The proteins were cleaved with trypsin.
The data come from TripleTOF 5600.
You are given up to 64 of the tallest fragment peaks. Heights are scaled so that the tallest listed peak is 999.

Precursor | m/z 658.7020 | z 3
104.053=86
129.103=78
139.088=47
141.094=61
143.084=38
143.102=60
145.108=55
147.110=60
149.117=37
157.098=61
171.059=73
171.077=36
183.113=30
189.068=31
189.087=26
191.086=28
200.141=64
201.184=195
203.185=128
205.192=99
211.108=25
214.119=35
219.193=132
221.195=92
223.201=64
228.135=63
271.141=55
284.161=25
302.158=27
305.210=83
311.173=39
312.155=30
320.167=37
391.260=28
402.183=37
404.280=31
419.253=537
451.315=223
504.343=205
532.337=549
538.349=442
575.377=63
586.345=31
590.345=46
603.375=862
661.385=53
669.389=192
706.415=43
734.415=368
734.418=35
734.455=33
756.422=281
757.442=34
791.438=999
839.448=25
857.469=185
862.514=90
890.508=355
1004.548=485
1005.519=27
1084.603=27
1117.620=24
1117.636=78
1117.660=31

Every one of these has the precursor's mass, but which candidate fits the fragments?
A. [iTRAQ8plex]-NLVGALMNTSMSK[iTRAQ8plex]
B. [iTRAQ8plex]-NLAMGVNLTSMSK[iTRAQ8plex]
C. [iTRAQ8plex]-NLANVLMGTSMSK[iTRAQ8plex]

B
In terms of matched b and y ions, the counts are 8 for A, 14 for B and 9 for C.

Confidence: confident
Fragment assignments: imm. M 104.053; internal-GV-CO 129.103; internal-GV 157.098; internal-TS-H2O 171.077; internal-MG 189.068; internal-TS 189.087; internal-NL-CO 200.141; internal-VN 214.119; internal-NL 228.135; internal-GVN 271.141; tag ion 305.210; a1 391.260; internal-MGVN 402.183; b1 419.253; y1 451.315; a2 504.343; b2 532.337; y2 538.349; a3 575.377; b3-NH3 586.345; b3 603.375; y3 669.389; b4 734.418; y4 756.422; b5 791.438; y5-H2O 839.448; y5 857.469; a6 862.514; b6 890.508; b7 1004.548; y7 1084.603; b8 1117.636